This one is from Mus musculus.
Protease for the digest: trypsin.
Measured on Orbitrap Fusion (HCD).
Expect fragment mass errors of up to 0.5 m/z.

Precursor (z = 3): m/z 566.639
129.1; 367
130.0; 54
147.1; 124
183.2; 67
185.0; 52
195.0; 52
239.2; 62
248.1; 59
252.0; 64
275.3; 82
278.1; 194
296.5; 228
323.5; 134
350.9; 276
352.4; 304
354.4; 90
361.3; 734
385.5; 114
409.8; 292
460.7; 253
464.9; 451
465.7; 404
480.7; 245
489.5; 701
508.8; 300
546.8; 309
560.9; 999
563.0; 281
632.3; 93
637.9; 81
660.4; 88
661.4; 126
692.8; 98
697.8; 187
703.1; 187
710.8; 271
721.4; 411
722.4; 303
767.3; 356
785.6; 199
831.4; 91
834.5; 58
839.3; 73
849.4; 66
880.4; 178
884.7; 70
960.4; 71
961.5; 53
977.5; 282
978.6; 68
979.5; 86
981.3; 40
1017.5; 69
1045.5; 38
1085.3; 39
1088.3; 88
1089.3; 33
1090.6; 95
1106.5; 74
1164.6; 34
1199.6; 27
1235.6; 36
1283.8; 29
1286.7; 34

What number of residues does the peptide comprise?
The peptide has 15 residues.

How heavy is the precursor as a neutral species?
The neutral mass is 1696.895 Da, from (m/z − 1.00728) × 3.

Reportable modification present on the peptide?
No, there is none to report.

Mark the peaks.
y1 +K	147.1
y2 +M	278.1
y7	767.3
y8 +L	880.4
y9 +P	977.5
y9^2+	489.5
y10 +E	1106.5
b6	721.4
b6^2+	361.3
b12	1283.8
b13^2+ +H	710.8
y9-17	960.4
a1 or y1-18	129.1
b7^2+ or b11^3+	409.8
y9-17^2+ or y9-18^2+	480.7
p-18^3+	560.9
y9-17 isotope	961.5
y9 isotope	978.6

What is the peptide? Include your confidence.
RGHIKEPLGTHGHMK
Assignment confidence: very strong

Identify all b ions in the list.
b6, b12 and b13.

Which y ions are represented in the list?
y1, y2, y7, y8, y9 and y10.